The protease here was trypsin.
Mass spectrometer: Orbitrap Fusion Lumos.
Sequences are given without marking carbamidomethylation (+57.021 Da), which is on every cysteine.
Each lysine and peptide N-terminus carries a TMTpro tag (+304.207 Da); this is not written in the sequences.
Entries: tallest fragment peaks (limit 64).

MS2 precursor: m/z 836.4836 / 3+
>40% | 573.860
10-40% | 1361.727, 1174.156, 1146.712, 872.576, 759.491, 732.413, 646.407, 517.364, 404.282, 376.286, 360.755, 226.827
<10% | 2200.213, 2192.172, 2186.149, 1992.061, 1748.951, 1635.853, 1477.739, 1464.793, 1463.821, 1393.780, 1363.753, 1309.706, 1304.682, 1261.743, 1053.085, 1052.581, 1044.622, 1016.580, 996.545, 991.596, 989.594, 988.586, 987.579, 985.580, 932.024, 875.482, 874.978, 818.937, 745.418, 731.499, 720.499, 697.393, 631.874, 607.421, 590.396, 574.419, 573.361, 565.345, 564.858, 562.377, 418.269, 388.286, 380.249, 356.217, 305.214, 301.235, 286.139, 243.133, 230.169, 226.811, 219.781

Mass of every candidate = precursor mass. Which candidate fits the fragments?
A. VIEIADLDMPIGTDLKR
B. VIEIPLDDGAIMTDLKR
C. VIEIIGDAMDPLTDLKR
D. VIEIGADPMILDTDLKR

Pick C, VIEIIGDAMDPLTDLKR. How many b and y ions does each candidate match? 11 for A, 11 for B, 20 for C and 11 for D.

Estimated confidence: high, 99%
Identified fragments: y2 = 607.421 | y3 = 720.499 | y3^2 = 360.755 | y4^2 = 418.269 | y7 = 1146.712 | y7^2 = 573.860 | y8 = 1261.743 | y10 = 1463.821 | y10^2 = 732.413 | y12 = 1635.853 | y13 = 1748.951 | y13^2 = 874.978 | y16^2 = 1052.581 | b1 = 404.282 | b2 = 517.364 | b3 = 646.407 | b4 = 759.491 | b5 = 872.576 | b7 = 1044.622 | b10 = 1361.727 | y2-NH3 = 590.396 | y7-H2O^2 = 564.858 | y7-NH3^2 = 565.345 | a1 = 376.286 | a4 = 731.499 | internal-IE = 243.133 | internal-IGD = 286.139 | internal-IEI = 356.217 | whole tag = 305.214 | y13^2 13C = 875.482 | y16^2 13C = 1053.085